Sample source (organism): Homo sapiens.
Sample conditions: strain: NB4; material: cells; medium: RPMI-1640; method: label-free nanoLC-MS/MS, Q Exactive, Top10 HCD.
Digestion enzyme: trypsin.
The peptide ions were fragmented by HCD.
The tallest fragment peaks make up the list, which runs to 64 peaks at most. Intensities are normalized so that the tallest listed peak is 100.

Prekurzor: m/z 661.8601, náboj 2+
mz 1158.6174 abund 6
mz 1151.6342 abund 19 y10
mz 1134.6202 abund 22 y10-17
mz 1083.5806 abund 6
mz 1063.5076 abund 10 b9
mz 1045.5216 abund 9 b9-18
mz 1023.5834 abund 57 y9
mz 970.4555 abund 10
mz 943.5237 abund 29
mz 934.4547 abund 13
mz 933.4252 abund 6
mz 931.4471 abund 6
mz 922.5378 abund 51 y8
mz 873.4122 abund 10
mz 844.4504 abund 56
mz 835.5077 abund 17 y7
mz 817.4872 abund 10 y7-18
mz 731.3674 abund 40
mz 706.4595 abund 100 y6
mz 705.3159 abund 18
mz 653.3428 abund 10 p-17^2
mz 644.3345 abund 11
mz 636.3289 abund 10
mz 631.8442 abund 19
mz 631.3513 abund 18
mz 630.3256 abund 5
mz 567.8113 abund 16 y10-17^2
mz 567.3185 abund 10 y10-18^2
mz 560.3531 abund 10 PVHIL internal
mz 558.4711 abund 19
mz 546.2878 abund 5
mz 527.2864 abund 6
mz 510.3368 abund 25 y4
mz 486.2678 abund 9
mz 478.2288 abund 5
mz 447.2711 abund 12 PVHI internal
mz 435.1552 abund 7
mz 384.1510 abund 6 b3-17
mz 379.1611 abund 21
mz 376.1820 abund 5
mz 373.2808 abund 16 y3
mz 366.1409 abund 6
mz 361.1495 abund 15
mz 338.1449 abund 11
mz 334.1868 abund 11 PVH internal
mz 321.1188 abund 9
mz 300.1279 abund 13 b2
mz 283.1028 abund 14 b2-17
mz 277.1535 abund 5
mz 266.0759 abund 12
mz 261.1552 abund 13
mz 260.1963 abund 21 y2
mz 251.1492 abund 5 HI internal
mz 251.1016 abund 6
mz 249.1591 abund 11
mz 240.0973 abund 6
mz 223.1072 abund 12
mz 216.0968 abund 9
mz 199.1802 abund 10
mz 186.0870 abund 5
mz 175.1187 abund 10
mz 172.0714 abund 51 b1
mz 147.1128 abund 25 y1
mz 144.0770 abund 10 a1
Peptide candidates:
* (carb)-QQTSEPVHILK (high)
Molecular formula: C57H95N17O19 | Monoisotopic mass: 1321.6990 Da | Error: +5.0 ppm | Protein: E3 ubiquitin-protein ligase MYCBP2 (MYCBP2, O75592) | Position in protein: 1398-1408 | Neutral mass: 1321.706 Da | Order taken from the database: P6-V7